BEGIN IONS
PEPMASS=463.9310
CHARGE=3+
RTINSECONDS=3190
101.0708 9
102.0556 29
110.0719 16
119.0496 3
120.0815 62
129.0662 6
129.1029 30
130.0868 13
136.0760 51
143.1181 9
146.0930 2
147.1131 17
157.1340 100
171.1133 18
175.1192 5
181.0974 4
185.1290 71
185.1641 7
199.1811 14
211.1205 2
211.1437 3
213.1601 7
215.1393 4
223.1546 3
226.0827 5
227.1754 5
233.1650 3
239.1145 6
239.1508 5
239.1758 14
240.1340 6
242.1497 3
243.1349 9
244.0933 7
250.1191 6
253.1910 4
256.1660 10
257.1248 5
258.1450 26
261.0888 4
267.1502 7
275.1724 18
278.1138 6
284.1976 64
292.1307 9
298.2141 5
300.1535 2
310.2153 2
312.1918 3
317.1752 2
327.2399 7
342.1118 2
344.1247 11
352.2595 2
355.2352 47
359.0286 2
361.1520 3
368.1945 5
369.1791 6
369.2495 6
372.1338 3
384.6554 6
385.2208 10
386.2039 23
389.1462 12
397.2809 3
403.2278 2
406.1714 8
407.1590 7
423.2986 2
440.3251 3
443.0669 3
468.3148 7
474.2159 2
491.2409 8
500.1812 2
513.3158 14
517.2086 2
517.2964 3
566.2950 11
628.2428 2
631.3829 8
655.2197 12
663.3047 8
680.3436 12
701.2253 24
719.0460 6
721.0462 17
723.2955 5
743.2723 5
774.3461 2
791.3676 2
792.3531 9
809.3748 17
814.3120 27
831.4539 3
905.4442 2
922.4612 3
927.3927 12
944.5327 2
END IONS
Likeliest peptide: ALVAIIENYQQK
Confidence in the match: confident, 99%
Could also be: nothing close
Mods: none
Monoisotopic mass: 1388.7664 Da
Error: +3.5 ppm
Matched intensity: 66%
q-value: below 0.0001
Order taken from the database: A1-L2
Fragment annotation: 101.0708 [imm(Q)] | 102.0556 [imm(E)] | 129.1029 [y1-H2O] | 130.0868 [y1-NH3] | 136.0760 [imm(Y)] | 143.1181 [internal-VA-CO] | 147.1131 [y1] | 157.1340 [a2] | 171.1133 [internal-VA] | 185.1290 [b2] | 185.1641 [internal-LV-CO] | 199.1811 [internal-II-CO] | 213.1601 [internal-LV] | 215.1393 [internal-IE-CO] | 226.0827 [internal-EN-H2O] | 227.1754 [internal-II] | 243.1349 [internal-IE] | 244.0933 [internal-EN] | 250.1191 [internal-NY-CO] | 257.1248 [internal-QQ] | 258.1450 [y2-NH3] | 275.1724 [y2] | 278.1138 [internal-NY] | 284.1976 [b3] | 292.1307 [internal-YQ] | 298.2141 [internal-AII] | 327.2399 [a4] | 355.2352 [b4] | 385.2208 [y3-H2O] | 386.2039 [y3-NH3] | 389.1462 [internal-ENY-H2O] | 397.2809 [internal-LVAI] | 403.2278 [y3] | 406.1714 [internal-NYQ] | 407.1590 [internal-ENY] | 440.3251 [a5] | 468.3148 [b5] | 566.2950 [y4] | 663.3047 [y5-NH3] | 680.3436 [y5] | 791.3676 [y6-H2O] | 792.3531 [y6-NH3] | 809.3748 [y6] | 905.4442 [y7-NH3] | 922.4612 [y7]

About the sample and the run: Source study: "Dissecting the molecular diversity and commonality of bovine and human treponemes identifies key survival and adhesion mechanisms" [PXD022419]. Sample details: material: cell pellet. Proteins were cut into peptides with trypsin. The measurements were made on Q Exactive.